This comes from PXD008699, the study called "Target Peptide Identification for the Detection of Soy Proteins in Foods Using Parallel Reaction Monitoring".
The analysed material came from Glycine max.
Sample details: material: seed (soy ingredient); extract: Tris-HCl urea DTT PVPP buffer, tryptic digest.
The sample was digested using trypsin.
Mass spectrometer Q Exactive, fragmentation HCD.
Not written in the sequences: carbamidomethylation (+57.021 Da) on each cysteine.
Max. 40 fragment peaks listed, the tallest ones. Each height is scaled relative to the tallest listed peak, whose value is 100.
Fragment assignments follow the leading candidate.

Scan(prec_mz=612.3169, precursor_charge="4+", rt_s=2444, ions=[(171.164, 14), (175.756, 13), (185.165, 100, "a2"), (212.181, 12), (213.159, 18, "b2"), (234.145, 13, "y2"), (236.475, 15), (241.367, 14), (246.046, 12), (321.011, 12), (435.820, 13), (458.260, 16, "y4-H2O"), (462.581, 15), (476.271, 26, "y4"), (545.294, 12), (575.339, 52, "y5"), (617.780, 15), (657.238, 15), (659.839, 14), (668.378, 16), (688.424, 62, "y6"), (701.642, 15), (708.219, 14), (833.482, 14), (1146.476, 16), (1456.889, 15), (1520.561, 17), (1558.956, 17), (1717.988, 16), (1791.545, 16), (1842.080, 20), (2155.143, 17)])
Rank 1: VLFGEEEEQRQQEGVIVELSK [0.90]
Molecular formula: C106H172N28O38 | Calculated monoisotopic mass: 2445.2387 Da | Share of listed intensity explained: 44% | Measured neutral mass: 2445.238 Da